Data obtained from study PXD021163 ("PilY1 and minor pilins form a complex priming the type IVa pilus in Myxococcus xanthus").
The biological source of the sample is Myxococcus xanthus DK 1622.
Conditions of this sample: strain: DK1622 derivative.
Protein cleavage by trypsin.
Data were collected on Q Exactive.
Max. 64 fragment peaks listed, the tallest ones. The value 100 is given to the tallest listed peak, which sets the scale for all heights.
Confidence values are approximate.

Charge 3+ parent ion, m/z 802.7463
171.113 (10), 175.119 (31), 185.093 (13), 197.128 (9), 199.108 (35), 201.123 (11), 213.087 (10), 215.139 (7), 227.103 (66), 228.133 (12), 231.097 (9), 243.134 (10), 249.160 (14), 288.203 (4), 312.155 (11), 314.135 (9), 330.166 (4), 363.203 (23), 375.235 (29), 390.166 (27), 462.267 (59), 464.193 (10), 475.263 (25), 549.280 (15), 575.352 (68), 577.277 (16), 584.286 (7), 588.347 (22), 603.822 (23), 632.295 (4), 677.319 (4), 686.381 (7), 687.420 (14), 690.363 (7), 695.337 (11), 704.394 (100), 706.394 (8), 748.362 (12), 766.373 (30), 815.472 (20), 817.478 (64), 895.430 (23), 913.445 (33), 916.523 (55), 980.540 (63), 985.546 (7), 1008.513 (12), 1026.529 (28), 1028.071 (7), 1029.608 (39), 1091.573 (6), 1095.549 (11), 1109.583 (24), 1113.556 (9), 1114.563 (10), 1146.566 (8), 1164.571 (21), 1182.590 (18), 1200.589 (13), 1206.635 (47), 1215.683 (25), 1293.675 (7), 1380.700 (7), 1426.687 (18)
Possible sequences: {"ETVLDHAFLSSPEYLELSSLR": 0.99}
Formula: C108H168N26O36; Monoisotopic mass: 2405.2115 Da; Explained intensity: 73%; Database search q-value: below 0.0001; Precursor neutral mass: 2405.217 Da
Explained peaks:
175.119	y1
288.203	y2
375.235	y3
462.267	y4
575.352	y5
704.394	y6
817.478	y7
980.540	y8
1109.583	y9
1206.635	y10
603.822	y10(2+)
1293.675	y11
1380.700	y12
231.097	b2
330.166	b3
695.337	b6
766.373	b7
913.445	b8
1026.529	b9
1113.556	b10
1200.589	b11
1426.687	b13
686.381	y6-18
1091.573	y9-18
213.087	b2-18
312.155	b3-18
677.319	b6-18
748.362	b7-18
895.430	b8-18
1008.513	b9-18
1095.549	b10-18
1182.590	b11-18
185.093	int SP
199.108	int PE-28
201.123	int TV
215.139	int LE-28
227.103	int PE
243.134	int LE
314.135	int SPE
390.166	int PEY
632.295	int PEYLE
1114.563	b10 13C